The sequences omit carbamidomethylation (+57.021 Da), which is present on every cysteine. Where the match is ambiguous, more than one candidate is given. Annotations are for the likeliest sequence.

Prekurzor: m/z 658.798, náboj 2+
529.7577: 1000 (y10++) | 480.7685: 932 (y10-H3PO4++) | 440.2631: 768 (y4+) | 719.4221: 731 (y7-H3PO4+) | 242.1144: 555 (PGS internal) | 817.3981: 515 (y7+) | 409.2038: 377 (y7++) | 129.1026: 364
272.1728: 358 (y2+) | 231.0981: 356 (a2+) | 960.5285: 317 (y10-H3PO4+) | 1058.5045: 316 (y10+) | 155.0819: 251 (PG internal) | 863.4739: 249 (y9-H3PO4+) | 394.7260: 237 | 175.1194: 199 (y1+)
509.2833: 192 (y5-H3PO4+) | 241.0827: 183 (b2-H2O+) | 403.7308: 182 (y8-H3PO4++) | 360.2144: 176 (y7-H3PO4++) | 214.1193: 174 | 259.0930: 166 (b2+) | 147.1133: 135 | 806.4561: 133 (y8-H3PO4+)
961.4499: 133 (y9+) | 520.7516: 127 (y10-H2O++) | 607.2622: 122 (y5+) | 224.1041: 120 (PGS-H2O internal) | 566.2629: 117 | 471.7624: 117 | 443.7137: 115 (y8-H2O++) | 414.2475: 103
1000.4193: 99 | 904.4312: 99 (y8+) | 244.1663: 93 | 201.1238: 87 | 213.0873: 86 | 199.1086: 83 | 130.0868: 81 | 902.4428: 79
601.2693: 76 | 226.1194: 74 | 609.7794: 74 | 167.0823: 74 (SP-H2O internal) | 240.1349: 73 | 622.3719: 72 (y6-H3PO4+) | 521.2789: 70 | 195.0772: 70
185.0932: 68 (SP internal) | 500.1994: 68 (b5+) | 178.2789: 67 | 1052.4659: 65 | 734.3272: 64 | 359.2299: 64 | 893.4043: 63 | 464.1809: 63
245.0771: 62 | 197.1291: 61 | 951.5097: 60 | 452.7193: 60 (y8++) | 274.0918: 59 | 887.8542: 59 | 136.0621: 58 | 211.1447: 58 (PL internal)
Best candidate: EEPGSPLS[Phospho]PAPR - near certain
Formula: C53H86N15O22P; Monoisotopic mass: 1315.5809 Da; Intensity explained: 75%; Backbone bonds with an ion: 8 of 11

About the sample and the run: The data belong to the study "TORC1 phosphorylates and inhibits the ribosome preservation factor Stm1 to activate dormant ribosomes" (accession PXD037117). Organisms in this study: Saccharomyces cerevisiae and Homo sapiens. The sample: extract: phosphopeptides (Fe(III)-IMAC enrichment). Analysis was carried out on Orbitrap Fusion Lumos.